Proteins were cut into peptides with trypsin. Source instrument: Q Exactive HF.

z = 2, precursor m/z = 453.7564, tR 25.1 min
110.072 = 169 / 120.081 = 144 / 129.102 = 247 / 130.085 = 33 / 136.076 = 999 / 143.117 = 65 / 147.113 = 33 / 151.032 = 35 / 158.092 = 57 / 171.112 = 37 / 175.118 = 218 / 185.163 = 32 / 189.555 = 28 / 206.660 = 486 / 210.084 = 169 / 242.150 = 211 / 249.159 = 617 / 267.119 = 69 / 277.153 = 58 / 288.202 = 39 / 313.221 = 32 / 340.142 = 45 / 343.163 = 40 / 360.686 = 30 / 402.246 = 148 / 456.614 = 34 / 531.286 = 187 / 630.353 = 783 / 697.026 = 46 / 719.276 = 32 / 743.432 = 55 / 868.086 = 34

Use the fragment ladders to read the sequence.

Precursor: m/z 453.7564; charge: 2+; neutral mass: 905.498 Da.

y ions in order from the C-terminus, measured from water plus a proton (19.018):
y1 175.118: +156.100 = R
y2 288.202: +113.084 = L/I
y3 402.246: +114.044 = N
y4 531.286: +129.040 = E
y5 630.353: +99.067 = V
y6 743.432: +113.079 = L/I
Final y -> MH+: 163.07 = Y

Record: peptide YIVENIR, matched; mass 905.497 Da, calculated. Caveat: nothing in these steps tells L from I.

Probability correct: 99%
Interpreted peaks:
136.08 imm. Y
158.09 y1-NH3
175.12 y1
249.16 a2
277.15 b2
288.20 y2
402.25 y3
531.29 y4
630.35 y5
743.43 y6